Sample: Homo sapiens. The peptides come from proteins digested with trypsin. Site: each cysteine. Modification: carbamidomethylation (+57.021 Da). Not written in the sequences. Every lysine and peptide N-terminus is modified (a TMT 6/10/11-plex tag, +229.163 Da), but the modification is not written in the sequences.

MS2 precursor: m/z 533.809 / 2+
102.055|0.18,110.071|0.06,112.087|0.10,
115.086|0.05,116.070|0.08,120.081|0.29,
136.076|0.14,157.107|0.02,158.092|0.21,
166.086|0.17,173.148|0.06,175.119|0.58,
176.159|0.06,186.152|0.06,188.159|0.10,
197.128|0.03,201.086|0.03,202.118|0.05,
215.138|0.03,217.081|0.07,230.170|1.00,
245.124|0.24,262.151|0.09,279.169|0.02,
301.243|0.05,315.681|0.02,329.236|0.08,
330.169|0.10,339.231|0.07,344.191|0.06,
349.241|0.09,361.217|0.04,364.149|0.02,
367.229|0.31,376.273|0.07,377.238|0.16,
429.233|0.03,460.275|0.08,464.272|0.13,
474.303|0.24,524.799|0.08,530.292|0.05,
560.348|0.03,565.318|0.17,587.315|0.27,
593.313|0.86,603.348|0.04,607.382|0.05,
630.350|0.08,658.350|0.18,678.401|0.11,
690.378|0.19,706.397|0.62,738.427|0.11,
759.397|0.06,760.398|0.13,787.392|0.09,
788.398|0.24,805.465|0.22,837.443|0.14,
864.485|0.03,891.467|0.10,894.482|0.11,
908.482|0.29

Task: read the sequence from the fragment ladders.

Taking the precursor at m/z 533.809 with its charge of 2+, we get a neutral mass of 1065.603 Da.

We read the y series from the C-terminus, starting from water plus a proton (19.018):
y1 175.119: +156.101 = R
y2 262.151: +87.032 = S
y3 361.217: +99.066 = V
y4 474.303: +113.086 = L/I
y5 603.348: +129.045 = E
y6 690.378: +87.030 = S
Remainder from the last y ion to MH+: 376.23 = F with the terminal +229.16

From a start of one proton (1.007), the b ions read from the N-terminal end:
b1 377.238: +376.231 = F with the terminal +229.16
b2 464.272: +87.034 = S
b3 593.313: +129.041 = E
b4 706.397: +113.084 = L/I
b5 805.465: +99.068 = V
Between the last b ion and the whole peptide (MH+ - H2O): 243.14 = perhaps R + S (order unknown)

FSELVSR, calculated mass 1065.602 Da, is the peptide that was matched. Telling L from I takes more than these masses.

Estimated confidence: near certain
Matched peaks:
102.055: E immonium
112.087: R-NH3 immonium
120.081: F immonium
157.107: y1-H2O
158.092: y1-NH3
175.119: y1
217.081: int SE
230.170: tag ion
245.124: y2-NH3
262.151: y2
344.191: y3-NH3
349.241: a1
361.217: y3
377.238: b1
429.233: int SELV
464.272: b2
474.303: y4
524.799: p-H2O++
565.318: a3
593.313: b3
603.348: y5
678.401: a4
690.378: y6
706.397: b4
805.465: b5